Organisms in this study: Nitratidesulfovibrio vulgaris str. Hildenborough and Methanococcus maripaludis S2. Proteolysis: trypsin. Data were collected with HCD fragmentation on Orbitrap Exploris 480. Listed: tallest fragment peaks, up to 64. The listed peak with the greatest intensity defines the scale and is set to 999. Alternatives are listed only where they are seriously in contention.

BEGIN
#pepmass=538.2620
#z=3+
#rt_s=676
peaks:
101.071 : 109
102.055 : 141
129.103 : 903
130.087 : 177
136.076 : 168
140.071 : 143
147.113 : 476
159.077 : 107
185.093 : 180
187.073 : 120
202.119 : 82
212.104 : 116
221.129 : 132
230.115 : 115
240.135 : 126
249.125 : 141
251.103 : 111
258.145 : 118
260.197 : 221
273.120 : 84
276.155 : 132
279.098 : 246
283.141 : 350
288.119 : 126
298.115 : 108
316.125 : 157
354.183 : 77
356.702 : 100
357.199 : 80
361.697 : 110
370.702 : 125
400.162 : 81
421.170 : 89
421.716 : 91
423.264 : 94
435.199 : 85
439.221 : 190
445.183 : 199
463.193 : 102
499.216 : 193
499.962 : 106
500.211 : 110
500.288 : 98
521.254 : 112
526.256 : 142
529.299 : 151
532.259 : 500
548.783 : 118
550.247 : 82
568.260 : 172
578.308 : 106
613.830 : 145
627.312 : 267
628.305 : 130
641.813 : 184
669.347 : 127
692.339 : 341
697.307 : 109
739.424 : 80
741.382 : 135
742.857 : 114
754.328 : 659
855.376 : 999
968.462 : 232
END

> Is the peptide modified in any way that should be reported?
No reportable modification.

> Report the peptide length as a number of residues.
14 amino acid residues.

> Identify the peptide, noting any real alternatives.
QTTGEKITGEEYEK
ID confidence: 99%

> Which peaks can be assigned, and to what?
[(147.113, "y1"), (276.155, "y2"), (439.221, "y3"), (568.260, "y4"), (697.307, "y5"), (754.328, "y6"), (855.376, "y7"), (968.462, "y8"), (548.783, "y9++"), (641.813, "y11++"), (692.339, "y12++"), (742.857, "y13++"), (230.115, "b2"), (129.103, "y1-H2O"), (130.087, "y1-NH3"), (258.145, "y2-H2O"), (550.247, "y4-H2O"), (212.104, "b2-H2O"), (499.216, "b5-H2O"), (627.312, "b6-H2O"), (741.382, "b7-NH3"), (370.702, "b7-H2O++"), (421.716, "b8-NH3++"), (101.071, "a1"), (202.119, "a2"), (532.259, "p-H2O+++"), (159.077, "int. TG"), (187.073, "int. GE"), (288.119, "int. TGE"), (102.055, "Imm-E"), (136.076, "Imm-Y")]

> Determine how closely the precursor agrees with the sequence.
Against the calculated m/z of 538.2615, the error is +0.9 ppm.

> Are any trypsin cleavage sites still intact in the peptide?
Count: 1. Location: after K6.

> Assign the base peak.
The peak at m/z 855.376 is assigned to y7, which represents the last 7 residues (TGEEYEK), charge 1+.

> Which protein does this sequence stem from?
CBS domain-containing protein (ehaS, Q6LX86, Methanococcus maripaludis), residues 156 to 169.